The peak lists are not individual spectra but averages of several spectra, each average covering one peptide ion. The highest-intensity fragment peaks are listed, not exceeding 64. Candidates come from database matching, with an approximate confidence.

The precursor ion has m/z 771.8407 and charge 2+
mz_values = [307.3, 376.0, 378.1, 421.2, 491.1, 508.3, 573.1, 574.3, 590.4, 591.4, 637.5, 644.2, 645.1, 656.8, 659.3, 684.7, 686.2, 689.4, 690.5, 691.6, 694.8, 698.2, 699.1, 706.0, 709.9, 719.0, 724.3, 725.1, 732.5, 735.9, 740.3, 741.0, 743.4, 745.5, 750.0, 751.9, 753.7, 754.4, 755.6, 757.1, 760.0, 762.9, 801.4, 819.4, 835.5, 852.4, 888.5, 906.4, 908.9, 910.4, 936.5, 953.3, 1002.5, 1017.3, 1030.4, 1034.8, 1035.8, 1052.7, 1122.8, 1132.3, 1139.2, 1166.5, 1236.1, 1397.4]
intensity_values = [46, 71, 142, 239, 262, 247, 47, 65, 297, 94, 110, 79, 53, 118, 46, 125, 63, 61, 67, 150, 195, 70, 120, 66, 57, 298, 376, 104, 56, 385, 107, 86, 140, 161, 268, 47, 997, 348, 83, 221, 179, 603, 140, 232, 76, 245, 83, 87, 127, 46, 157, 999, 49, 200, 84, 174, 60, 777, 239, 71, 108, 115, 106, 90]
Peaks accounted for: [(307.3, "y2"), (421.2, "y3"), (508.3, "y4"), (637.5, "y5"), (724.3, "y6"), (852.4, "y7"), (953.3, "y8"), (1052.7, "y9"), (656.8, "y11 2+"), (378.1, "b3"), (491.1, "b4"), (590.4, "b5"), (691.6, "b6"), (819.4, "b7"), (906.4, "b8"), (835.5, "y7-NH3"), (936.5, "y8-NH3"), (574.3, "y10-H2O 2+"), (801.4, "b7-H2O"), (888.5, "b8-H2O"), (762.9, "parent-H2O 2+"), (591.4, "b5 M+1")]
Ranking:
1. DDFIVTQSESNC[+57.0215]K, probability 0.99
Modifications: carbamidomethylation on C12 | Theoretical neutral mass: 1541.6668 Da | Explained intensity: 48%

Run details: The sample analysed here came from Schizosaccharomyces pombe. The data were collected using CID fragmentation. Low-resolution MS/MS; allow 0.5 m/z on fragment masses.